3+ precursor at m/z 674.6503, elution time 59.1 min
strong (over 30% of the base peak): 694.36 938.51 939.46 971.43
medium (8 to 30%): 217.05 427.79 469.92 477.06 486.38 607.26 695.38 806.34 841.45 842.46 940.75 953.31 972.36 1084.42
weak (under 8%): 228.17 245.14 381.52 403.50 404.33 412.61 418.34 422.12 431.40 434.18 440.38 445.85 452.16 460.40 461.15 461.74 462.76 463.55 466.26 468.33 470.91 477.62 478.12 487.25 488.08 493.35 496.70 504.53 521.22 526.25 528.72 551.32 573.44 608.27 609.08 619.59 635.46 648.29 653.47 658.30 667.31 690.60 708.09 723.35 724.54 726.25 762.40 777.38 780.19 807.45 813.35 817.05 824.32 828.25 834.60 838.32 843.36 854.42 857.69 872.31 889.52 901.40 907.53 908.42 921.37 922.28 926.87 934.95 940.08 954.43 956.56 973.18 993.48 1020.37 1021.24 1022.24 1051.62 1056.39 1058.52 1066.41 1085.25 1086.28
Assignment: VQEHGGDTM[+15.9949]IPFSGVFER (near certain, 99%)
Calculated monoisotopic mass: 2020.9313 Da; Cleavages seen: 9 of 17; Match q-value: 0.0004; From protein: Obg-like ATPase 1 (YchF1, Q9SA73); Residues: 251-268; Species: Arabidopsis thaliana; Stretches of unproven order: V1-Q2, E3-G5, G6-D7, G14-R18
Peak annotations: y8 = 938.51, y8 isotope = 939.46, y6 = 694.36, b9 = 971.43, y7 = 841.45, y8++ = 469.92, b10 = 1084.42, b9 isotope = 972.36, y6 isotope = 695.38, y5 = 607.26, b9++ = 486.38, y7 isotope = 842.46, b8-H2O = 806.34, b8 = 824.32, b10 isotope = 1085.25, b7 = 723.35, y9 = 1051.62, b8-H2O isotope = 807.45, b5 = 551.32, b7 isotope = 724.54, y3-NH3 = 434.18, b2 = 228.17

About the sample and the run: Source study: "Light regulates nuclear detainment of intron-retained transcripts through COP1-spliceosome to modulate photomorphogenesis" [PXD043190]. Organism of origin: Arabidopsis thaliana. Digestion enzyme: trypsin. The fragmentation method was HCD, and the measurements were made on Orbitrap Fusion. Fragments were measured at unit resolution, so match them within 0.5 m/z.